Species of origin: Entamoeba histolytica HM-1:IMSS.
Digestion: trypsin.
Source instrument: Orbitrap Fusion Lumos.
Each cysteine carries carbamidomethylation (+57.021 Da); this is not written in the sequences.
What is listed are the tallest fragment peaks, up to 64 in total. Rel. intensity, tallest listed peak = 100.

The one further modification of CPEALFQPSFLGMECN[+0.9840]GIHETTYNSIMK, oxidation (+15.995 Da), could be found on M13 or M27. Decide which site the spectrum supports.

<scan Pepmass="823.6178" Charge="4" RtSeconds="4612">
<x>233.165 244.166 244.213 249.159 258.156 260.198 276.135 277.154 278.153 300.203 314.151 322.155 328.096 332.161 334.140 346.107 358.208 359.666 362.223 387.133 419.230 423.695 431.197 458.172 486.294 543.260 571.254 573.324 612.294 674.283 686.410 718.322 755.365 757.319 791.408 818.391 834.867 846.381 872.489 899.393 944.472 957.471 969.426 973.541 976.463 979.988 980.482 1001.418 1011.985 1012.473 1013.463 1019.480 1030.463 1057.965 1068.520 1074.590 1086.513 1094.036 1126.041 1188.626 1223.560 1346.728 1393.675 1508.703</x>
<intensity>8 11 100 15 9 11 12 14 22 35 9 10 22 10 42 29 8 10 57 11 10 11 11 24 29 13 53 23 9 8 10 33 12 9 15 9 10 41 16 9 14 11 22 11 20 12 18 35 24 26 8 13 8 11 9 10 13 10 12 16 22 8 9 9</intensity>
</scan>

The ions y2+ at 278.153, y8+ at 957.471 and y9+ at 1086.513 fit M13 and not M27. The site turns out to be M13: CPEALFQPSFLGM[+15.9949]ECN[+0.9840]GIHETTYNSIMK.

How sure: almost certain, 98%
Ion assignments: 278.15 is y2+, 314.15 is internal-PSF-H2O, 332.16 is internal-PSF, 387.13 is b3+, 458.17 is b4+, 543.26 is a5+, 571.25 is b5+, 612.29 is y10++, 718.32 is b6+, 818.39 is a7+, 834.87 is y14++, 846.38 is b7+, 899.39 is y15++, 957.47 is y8+, 969.43 is y17-CH4SO++, 1001.42 is y17++, 1030.46 is b9+, 1057.97 is y18++, 1086.51 is y9+, 1393.68 is y12+, 1508.70 is y13+